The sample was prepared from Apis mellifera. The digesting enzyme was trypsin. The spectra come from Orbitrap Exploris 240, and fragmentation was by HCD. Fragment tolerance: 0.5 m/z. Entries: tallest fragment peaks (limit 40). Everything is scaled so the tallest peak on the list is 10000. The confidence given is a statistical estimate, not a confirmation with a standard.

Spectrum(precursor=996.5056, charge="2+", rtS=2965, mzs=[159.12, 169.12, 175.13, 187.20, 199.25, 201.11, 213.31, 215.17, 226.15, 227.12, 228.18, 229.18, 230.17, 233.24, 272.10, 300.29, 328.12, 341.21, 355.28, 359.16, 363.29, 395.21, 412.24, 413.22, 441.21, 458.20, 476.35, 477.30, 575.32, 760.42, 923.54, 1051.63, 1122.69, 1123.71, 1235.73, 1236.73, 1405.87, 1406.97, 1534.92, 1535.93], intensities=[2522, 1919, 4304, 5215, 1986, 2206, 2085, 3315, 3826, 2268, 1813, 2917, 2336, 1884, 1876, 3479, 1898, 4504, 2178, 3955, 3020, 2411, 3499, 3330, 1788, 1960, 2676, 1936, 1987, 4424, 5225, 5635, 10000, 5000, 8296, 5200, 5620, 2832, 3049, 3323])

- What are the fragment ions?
  175.13 = y1 +R; 363.29 = y3 +ST; 476.35 = y4 +I; 575.32 = y5 +V; 760.42 = y7 +GQ; 923.54 = y8 +Y; 1051.63 = y9 +Q; 1122.69 = y10 +A; 1235.73 = y11 +L; 1405.87 = y13 +GL; 1534.92 = y14 +E; 359.16 = b3 +END; 458.20 = b4 +V; 226.15 = b2-H2O; 341.21 = b3-H2O; 441.21 = b4-NH3; 1123.71 = y10 iso1; 1236.73 = y11 iso1; 1406.97 = y13 iso1; 1535.93 = y14 iso1

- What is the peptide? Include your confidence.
  ENDVEGLLAQYGQVISTR (99%)

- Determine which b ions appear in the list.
  b3 and b4.

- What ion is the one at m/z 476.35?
  m/z 476.35 represents y4, namely the last 4 residues (ISTR), charge 1+.

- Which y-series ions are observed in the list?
  y1, y3, y4, y5, y7, y8, y9, y10, y11, y13 and y14.

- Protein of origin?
  Protein alan shepard (LOC409893, A0A7M7IF57), residues 342 to 359.